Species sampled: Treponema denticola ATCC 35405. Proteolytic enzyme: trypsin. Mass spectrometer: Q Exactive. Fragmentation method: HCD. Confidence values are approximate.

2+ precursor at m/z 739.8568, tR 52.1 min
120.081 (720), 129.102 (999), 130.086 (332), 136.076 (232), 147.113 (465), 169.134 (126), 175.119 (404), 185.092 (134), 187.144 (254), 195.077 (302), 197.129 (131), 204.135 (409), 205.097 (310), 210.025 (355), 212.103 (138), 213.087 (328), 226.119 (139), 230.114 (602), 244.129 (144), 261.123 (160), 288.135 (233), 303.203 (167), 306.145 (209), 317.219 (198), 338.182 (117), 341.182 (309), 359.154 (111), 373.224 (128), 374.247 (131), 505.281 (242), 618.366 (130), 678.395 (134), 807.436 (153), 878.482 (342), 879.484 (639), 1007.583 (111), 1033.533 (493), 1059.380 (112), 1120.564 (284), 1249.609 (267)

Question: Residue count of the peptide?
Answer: Residue count: 12.

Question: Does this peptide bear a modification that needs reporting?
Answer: No modification to report.

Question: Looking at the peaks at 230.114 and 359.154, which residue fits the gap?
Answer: The gap equals 129.040 and corresponds to glutamate (E), which has a residue mass of 129.043.

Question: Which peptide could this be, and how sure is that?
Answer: TQESPEELNLYR
Reliability: 90%
Other possibilities: none

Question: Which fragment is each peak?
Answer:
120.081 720 n/a
129.102 999 n/a
130.086 332 n/a
136.076 232 immonium Y
147.113 465 n/a
169.134 126 n/a
175.119 404 y(1)
185.092 134 n/a
187.144 254 n/a
195.077 302 n/a
197.129 131 n/a
204.135 409 n/a
205.097 310 n/a
210.025 355 n/a
212.103 138 b(2)-H2O
213.087 328 b(2)-NH3
226.119 139 n/a
230.114 602 b(2)
244.129 144 n/a
261.123 160 n/a
288.135 233 n/a
303.203 167 n/a
306.145 209 n/a
317.219 198 n/a
338.182 117 y(2)
341.182 309 n/a
359.154 111 b(3)
373.224 128 n/a
374.247 131 n/a
505.281 242 n/a
618.366 130 n/a
678.395 134 y(5)
807.436 153 y(6)
878.482 342 n/a
879.484 639 n/a
1007.583 111 n/a
1033.533 493 y(8)
1059.380 112 n/a
1120.564 284 y(9)
1249.609 267 y(10)

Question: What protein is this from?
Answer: DbpA RNA binding domain protein (TDE_2592, Q73K25), residues 26 to 37.

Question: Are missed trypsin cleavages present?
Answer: Zero missed sites.

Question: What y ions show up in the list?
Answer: y1, y2, y5, y6, y8, y9 and y10.

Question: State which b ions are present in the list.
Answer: b2 and b3.